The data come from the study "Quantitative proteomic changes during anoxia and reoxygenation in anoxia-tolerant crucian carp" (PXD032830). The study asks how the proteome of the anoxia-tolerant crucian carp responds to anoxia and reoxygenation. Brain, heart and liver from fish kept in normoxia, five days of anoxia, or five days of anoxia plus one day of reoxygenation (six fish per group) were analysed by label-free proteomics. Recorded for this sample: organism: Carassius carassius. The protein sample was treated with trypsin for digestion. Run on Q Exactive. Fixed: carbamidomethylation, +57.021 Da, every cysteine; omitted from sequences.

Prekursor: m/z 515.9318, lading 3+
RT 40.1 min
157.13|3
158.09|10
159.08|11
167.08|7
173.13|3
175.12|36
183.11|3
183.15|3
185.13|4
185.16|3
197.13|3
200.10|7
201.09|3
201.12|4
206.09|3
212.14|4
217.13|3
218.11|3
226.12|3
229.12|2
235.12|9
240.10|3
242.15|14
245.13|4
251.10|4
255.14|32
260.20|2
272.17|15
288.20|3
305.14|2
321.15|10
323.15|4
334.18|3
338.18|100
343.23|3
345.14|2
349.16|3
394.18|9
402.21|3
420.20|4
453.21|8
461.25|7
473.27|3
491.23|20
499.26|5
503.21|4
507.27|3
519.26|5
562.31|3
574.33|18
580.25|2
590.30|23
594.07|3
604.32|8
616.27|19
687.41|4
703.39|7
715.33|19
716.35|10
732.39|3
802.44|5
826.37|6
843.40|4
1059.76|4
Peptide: VPHNAAIQVYDYR - 0.99
Precursor mass error: -0.0 ppm | Matched intensity: 61%
Interpreted peaks: y2 (338.18), y1 (175.12), b6 (590.30), internal PHNAA (491.23), y5 (715.33), y4 (616.27), internal IQ (242.15), y2-NH3 (321.15), y1-NH3 (158.09), internal PH (235.12), internal HNAA (394.18), internal PHNAAI (604.32), y3 (453.21), b7 (703.39), y6-NH3 (826.37), b5 (519.26), internal PHNA (420.20), y6 (843.40), internal HNA (323.15), internal AI (185.13), a6 (562.31), b2 (197.13), internal AI-CO (157.13), b3 (334.18), y5-H2O²⁺ (349.16)